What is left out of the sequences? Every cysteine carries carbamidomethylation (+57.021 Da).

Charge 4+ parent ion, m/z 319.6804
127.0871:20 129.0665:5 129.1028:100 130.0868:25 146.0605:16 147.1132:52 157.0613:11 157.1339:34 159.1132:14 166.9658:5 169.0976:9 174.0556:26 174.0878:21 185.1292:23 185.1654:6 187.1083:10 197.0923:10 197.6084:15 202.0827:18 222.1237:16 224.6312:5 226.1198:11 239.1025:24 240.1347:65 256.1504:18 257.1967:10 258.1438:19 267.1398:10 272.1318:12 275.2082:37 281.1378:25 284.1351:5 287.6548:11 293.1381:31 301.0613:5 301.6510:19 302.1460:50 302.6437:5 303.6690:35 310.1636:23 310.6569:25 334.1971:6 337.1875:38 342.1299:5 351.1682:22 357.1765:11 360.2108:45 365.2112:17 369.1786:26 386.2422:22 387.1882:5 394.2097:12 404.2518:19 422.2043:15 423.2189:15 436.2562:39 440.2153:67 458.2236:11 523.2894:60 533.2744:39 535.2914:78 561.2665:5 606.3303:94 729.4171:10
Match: EKEAVLAMEKK (confident, 99%)
PTMs: none | Molecular formula: C55H98N14O18S | Matched intensity: 52% | Bond coverage: 9 of 10 | Taxon: Homo sapiens | Residues whose order the peaks leave open: E1-K2
Interpreted peaks:
y1-H2O: 129.1028
y1-NH3: 130.0868
y1: 147.1132
int(LA-CO): 157.1339
int(LA): 185.1292
b2-H2O: 240.1347
y2-H2O: 257.1967
b2: 258.1438
y2: 275.2082
y5++: 303.6690
y6++: 360.2108
b3-H2O: 369.1786
y3-H2O: 386.2422
b3: 387.1882
y3: 404.2518
y8-H2O++: 436.2562
b4-H2O: 440.2153
b4: 458.2236
y4: 535.2914
y5: 606.3303

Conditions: The sample material stems from Homo sapiens. Digested with trypsin. The peptide ions were fragmented by HCD.